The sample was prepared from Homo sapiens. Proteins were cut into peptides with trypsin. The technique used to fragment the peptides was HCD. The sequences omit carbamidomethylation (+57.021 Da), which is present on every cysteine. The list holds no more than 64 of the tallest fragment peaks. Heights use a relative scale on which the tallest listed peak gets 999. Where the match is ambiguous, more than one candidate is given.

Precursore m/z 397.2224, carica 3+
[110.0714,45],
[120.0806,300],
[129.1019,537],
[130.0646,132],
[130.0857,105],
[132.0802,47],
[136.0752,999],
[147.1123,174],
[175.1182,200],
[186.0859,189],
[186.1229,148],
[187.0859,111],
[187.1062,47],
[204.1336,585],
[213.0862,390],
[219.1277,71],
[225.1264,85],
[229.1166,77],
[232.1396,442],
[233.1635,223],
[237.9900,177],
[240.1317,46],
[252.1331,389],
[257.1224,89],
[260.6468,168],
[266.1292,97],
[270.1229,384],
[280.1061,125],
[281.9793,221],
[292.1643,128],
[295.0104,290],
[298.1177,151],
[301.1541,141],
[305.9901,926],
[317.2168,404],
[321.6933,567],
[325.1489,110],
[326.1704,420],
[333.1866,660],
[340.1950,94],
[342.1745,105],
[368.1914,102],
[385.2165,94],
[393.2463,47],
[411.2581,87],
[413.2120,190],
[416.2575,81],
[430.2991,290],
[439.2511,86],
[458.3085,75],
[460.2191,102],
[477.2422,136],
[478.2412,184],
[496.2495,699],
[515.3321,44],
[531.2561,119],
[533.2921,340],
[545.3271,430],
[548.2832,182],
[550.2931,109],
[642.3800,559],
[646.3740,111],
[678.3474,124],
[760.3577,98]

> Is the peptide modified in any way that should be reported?
No, there is none to report.

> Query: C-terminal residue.
Lysine, written K.

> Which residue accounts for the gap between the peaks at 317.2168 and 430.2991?
The step is 113.0823; leucine or isoleucine (L/I) has residue mass 113.0841 and matches it.

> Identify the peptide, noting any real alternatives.
YKGQAPDLIGK
Confidence in the match: 0.99

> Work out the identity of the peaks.
129.10 [y1-H2O]; 130.09 [y1-NH3]; 136.08 [imm Y]; 147.11 [y1]; 186.12 [y2-H2O]; 187.11 [y2-NH3]; 204.13 [y2]; 257.12 [internal GQA]; 266.13 [b5-NH3++]; 292.16 [b2]; 317.22 [y3]; 321.69 [y6++]; 326.17 [internal PDL]; 385.22 [internal KGQA]; 430.30 [y4]; 439.25 [internal PDLI]; 460.22 [b4-NH3]; 477.24 [b4]; 531.26 [b5-NH3]; 545.33 [y5]; 548.28 [b5]; 642.38 [y6]; 760.36 [b7]

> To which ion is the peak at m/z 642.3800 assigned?
The m/z 642.3800 peak is y6, meaning the last 6 residues (PDLIGK), charge 1+.

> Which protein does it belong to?
Probable E3 ubiquitin-protein ligase HERC1 (HERC1, Q15751), residues 3058 to 3068.